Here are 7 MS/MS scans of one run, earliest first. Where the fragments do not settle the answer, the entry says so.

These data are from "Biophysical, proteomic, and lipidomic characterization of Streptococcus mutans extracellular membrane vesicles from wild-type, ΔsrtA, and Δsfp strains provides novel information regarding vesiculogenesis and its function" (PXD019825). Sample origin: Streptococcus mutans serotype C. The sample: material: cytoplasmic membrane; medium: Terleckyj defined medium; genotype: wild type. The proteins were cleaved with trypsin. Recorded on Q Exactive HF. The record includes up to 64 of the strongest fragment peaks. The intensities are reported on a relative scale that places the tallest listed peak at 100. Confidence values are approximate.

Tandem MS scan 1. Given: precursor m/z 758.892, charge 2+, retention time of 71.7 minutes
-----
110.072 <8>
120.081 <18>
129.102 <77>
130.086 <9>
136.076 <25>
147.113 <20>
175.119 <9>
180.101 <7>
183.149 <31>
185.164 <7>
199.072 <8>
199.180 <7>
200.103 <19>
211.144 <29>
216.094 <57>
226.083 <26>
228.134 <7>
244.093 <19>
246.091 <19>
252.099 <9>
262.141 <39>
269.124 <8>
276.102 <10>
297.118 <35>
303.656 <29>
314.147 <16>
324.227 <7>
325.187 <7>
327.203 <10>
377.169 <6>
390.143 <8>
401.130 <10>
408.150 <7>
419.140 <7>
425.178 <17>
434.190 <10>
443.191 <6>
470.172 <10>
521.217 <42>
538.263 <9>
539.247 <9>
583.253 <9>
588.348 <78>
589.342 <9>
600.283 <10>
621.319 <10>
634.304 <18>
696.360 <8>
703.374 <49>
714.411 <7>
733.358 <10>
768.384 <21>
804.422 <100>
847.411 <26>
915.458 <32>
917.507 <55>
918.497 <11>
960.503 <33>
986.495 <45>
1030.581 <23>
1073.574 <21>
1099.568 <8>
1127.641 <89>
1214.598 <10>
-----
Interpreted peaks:
y_7: 804.422
y_10: 1127.641
y_5: 588.348
y_8: 917.507
y_6: 703.374
y_9: 1030.581
int. LVN: 327.203
b_3: 276.102
b_6: 600.283
b_5-17: 470.172
y_1: 175.119
b_6-17: 583.253
b_4: 390.143
int. PLI: 324.227
int. NPL: 325.187
Peptide call: SGMNPLITN[+0.9840]SLVNR
P(correct): 0.95
Modifications: deamidation on N9
Calculated monoisotopic mass: 1515.7715 Da
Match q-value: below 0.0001
Stretches of unproven order: S1-M3, S10-N13

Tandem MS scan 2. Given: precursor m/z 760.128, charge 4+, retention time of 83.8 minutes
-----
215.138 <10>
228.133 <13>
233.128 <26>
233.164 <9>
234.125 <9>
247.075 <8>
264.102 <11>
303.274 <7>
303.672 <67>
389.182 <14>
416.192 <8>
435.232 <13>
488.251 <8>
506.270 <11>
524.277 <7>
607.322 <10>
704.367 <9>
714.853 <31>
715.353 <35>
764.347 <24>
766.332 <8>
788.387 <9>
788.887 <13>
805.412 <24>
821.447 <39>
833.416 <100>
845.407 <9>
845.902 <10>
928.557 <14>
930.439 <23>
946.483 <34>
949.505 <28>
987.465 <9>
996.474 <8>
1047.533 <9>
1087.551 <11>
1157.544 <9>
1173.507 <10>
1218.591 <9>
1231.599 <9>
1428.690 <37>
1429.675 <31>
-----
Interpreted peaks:
b_7: 833.416
y_7: 821.447
y_12: 1428.690
y_12^2 iso1: 715.353
y_12^2: 714.853
y_8: 949.505
a_7: 805.412
y_3: 435.232
y_13^2 iso1: 788.887
y_4: 506.270
y_14^2 iso1: 845.902
int. IT: 215.138
y_5: 607.322
b_9: 1047.533
b_11-17: 1231.599
y_13^2: 788.387
y_14^2: 845.407
b_6: 704.367
b_9^2: 524.277
Peptide call: RFIETGEITNSVNFPNMHQTLTAPYR isolated at M+1
P(correct): 0.40
Runners-up: RFIETGEITN[+0.9840]SVNFPNMHQTLTAPYR - 0.15; RFIETGEITNSVN[+0.9840]FPNMHQTLTAPYR - 0.15; RFIETGEITNSVNFPNMHQ[+0.9840]TLTAPYR - 0.05; another sequence or form - 0.25

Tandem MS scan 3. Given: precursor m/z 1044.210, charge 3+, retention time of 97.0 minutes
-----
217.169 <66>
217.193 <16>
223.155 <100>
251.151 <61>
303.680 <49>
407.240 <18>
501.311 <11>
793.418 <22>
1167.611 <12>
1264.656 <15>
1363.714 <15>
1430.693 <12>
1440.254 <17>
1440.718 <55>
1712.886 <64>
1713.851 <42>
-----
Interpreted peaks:
a_2: 223.155
y_16: 1712.886
b_2: 251.151
y_7: 793.418
b_4: 407.240
y_27^2: 1440.254
y_13: 1363.714
y_12: 1264.656
b_11: 1167.611
y_5: 501.311
Peptide call: HIGVISFNLEGLHPHDVATALDYEGVAVR isolated at M+1
P(correct): 0.90
Modifications: none
Calculated monoisotopic mass: 3128.6043 Da
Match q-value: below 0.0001
From protein: Cysteine desulfurase (IGS65_006575, A0AAX1K0X7)
Protein positions: 331-359
Stretches of unproven order: H1-I2, G3-V4, I5-G11, L12-H13, P14-D16, A18-D22, Y23-E24, G25-R29

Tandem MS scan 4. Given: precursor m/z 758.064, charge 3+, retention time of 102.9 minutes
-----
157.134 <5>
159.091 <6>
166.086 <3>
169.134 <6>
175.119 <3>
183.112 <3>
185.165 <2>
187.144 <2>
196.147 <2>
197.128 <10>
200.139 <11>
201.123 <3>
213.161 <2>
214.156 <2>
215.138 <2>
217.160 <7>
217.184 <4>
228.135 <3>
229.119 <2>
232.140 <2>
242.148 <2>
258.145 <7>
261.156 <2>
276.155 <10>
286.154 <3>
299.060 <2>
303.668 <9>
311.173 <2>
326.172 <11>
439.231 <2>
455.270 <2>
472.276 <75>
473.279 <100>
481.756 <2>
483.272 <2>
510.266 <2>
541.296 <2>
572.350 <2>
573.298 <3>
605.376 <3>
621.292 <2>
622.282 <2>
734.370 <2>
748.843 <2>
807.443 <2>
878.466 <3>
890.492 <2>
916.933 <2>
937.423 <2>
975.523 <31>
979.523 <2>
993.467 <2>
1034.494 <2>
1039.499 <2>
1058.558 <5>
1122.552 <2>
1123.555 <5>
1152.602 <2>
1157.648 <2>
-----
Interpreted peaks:
y_9: 975.523
y_10 iso1: 1123.555
y_10-64: 1058.558
y_8: 878.466
y_1: 175.119
y_5: 605.376
a_2: 214.156
y_2: 232.140
b_10: 979.523
y_10: 1122.552
b_2: 242.148
b_5: 541.296
Peptide call: QILDAPGVNAAVM[+15.9949]PGSEFLLGR isolated at M+1
P(correct): 0.90
Modifications: oxidation on M13
Calculated monoisotopic mass: 2270.1729 Da
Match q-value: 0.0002
From protein: Urocanate reductase (urdA, Q8DW88)
Protein positions: 124-145
Stretches of unproven order: Q1-I2, L3-A5, P6-A10, A11-V12, G15-E17, F18-L20

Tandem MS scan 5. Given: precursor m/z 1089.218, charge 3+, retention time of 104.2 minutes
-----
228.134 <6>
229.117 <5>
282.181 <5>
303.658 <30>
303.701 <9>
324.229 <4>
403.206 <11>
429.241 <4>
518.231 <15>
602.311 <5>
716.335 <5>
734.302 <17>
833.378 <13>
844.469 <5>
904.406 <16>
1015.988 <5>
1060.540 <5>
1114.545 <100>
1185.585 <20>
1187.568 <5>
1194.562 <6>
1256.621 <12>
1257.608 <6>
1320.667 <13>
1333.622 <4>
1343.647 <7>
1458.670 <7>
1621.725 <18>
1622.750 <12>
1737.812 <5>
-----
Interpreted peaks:
y_10: 1114.545
y_11: 1185.585
y_15: 1621.725
y_6: 734.302
y_8: 904.406
y_4: 518.231
y_7: 833.378
b_12: 1320.667
y_12: 1256.621
y_3: 403.206
y_14: 1458.670
y_13: 1343.647
b_10: 1060.540
int. API: 282.181
b_8: 844.469
int. PLIYD: 602.311
int. DI: 229.117
int. PLI: 324.229
Peptide call: TVSKDTVITDIM[+15.9949]PLIYDSAAPIAVTDDNNR isolated at M+1
P(correct): 0.90
Modifications: oxidation on M12
Calculated monoisotopic mass: 3263.6231 Da
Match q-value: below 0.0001
From protein: Quaternary amine transport ATP-binding protein (IGS65_002935, A0AAX1K3U8)
Protein positions: 345-374
Stretches of unproven order: T1-I8, T9-D10, I11-M12, P13-I15, P21-I22, T25-D26, N28-R30

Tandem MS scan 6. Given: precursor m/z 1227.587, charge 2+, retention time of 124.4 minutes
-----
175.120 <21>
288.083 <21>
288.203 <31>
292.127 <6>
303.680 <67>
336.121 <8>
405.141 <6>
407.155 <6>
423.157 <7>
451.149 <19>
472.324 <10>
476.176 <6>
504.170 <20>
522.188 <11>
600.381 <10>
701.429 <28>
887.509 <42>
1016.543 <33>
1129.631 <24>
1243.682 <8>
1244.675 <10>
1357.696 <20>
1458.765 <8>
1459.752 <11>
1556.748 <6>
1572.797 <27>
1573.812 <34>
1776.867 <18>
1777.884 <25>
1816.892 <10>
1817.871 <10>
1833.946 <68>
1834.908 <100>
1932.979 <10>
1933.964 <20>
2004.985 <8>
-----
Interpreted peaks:
y_16: 1833.946
y_7: 887.509
y_13 iso1: 1573.812
y_8: 1016.543
y_2: 288.203
y_6: 701.429
y_13: 1572.797
y_15 iso1: 1777.884
y_9: 1129.631
b_3: 288.083
y_1: 175.120
b_5-18: 504.170
y_11: 1357.696
b_4: 451.149
y_15: 1776.867
b_5: 522.188
y_16-17: 1816.892
y_5: 600.381
y_10 iso1: 1244.675
y_4: 472.324
y_17: 1932.979
y_10: 1243.682
y_12: 1458.765
int. N[+0.9840]GY: 336.121
int. N[+0.9840]GYA: 407.155
int. GYA: 292.127
Peptide call: DN[+0.9840]GYAVGGFNTNNLEWTQAILR
P(correct): 0.95
Modifications: deamidation on N2
Calculated monoisotopic mass: 2453.1612 Da
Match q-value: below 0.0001
From protein: Fructose-bisphosphate aldolase (IGS65_008215, A0AAX1K1L9)
Protein positions: 15-36
Stretches of unproven order: D1-G3, G8-F9, A19-I20

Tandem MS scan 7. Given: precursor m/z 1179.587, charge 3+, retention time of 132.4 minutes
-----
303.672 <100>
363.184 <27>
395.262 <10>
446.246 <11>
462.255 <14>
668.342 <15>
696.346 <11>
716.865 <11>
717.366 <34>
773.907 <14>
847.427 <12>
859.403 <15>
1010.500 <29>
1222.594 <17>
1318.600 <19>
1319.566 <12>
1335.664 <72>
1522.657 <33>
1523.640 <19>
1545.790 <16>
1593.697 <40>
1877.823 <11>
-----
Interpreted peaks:
b_11: 1335.664
y_14: 1593.697
b_12^2 iso1: 717.366
y_13: 1522.657
b_8: 1010.500
y_3: 363.184
y_11: 1318.600
b_10: 1222.594
b_13: 1545.790
b_11^2: 668.342
y_7: 859.403
y_4: 462.255
b_7: 847.427
b_12^2: 716.865
y_6: 696.346
y_17: 1877.823
int. PIIA: 395.262
Peptide call: LPWLAEHYPDLPIIANVAGFSNEEYAYVSEK isolated at M+1
P(correct): 0.90
Modifications: none
Calculated monoisotopic mass: 3534.7347 Da
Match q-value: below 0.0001
From protein: Dihydroorotate dehydrogenase (pyrDB, Q8DTV0)
Protein positions: 87-117
Stretches of unproven order: L1-H7, P9-D10, A15-V17, G19-F20, S21-E24, A26-Y27, S29-K31